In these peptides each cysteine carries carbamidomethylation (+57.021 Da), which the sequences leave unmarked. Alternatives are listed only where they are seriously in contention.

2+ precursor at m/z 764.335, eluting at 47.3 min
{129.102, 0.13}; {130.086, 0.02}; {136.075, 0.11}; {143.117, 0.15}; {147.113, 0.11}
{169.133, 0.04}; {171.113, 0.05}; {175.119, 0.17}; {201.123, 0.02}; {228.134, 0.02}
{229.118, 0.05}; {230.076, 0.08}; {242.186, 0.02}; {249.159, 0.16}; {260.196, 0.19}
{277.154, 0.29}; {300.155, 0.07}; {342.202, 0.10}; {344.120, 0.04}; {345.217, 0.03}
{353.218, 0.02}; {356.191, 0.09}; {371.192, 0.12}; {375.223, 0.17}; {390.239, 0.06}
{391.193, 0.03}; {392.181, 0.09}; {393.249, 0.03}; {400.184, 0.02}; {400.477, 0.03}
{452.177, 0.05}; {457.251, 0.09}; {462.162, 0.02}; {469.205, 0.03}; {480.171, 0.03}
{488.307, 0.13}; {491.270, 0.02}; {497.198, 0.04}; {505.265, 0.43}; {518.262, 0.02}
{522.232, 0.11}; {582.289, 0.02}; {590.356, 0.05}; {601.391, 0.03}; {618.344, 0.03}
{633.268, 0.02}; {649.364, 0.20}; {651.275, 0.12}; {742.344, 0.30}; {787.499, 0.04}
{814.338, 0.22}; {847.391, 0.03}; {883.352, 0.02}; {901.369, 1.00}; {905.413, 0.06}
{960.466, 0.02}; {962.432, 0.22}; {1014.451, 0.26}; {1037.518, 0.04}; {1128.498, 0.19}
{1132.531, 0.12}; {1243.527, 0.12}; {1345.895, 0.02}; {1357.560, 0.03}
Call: GLNDNISYEMTDR (90%)
Mods: none
Molecular formula: C62H98N18O25S
Cleavages seen: 10 of 12
Precursor neutral mass: 1526.655 Da
Explained peaks:
136.075: imm(Y)
143.117: a2
171.113: b2
175.119: y1
201.123: int. IS
228.134: int. LN
230.076: int. ND
344.120: int. NDN
391.193: y3
400.184: b4
497.198: b5-NH3
522.232: y4
633.268: y5-H2O
651.275: y5
814.338: y6
883.352: y7-H2O
901.369: y7
1014.451: y8
1128.498: y9
1243.527: y10
1357.560: y11

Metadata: The sample was obtained from Schistosoma mansoni. Proteins were subjected to digestion with trypsin. Tandem mass spectra were obtained on Q Exactive HF.